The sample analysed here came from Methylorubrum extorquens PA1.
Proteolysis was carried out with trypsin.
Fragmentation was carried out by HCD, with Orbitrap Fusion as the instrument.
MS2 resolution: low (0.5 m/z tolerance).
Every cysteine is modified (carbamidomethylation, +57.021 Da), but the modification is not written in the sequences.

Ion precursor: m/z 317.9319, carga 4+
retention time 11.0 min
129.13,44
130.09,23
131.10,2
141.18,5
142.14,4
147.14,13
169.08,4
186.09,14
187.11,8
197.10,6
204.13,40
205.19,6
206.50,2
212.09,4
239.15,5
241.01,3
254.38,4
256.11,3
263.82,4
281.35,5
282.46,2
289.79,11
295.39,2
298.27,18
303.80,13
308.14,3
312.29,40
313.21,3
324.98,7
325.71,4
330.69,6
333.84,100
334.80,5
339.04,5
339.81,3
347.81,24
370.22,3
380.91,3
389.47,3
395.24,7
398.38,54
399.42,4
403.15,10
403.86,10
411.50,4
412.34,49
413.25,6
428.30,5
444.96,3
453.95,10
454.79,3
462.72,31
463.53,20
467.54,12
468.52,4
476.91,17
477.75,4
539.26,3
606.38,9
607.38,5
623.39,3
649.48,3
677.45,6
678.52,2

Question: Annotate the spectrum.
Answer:
y1 +K	147.14
y2 +G	204.13
b2 +VR	256.11
b5 +RPN	623.39
b5^2+	312.29
b6^2+ +A	347.81
b8^2+ +EE	476.91
y2-18	186.09
b7-18^2+	403.15
b3 or b7^2+	412.34

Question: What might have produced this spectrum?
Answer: VRRPNAEELGK
Match confidence: very strong, 99%

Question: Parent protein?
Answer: NAD(P) transhydrogenase subunit alpha part 1 (BK022_05945, A0A1S1P313), residues 74 to 84; number of other genes with the same peptide: 1.

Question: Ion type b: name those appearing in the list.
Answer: b2, b5, b6 and b8.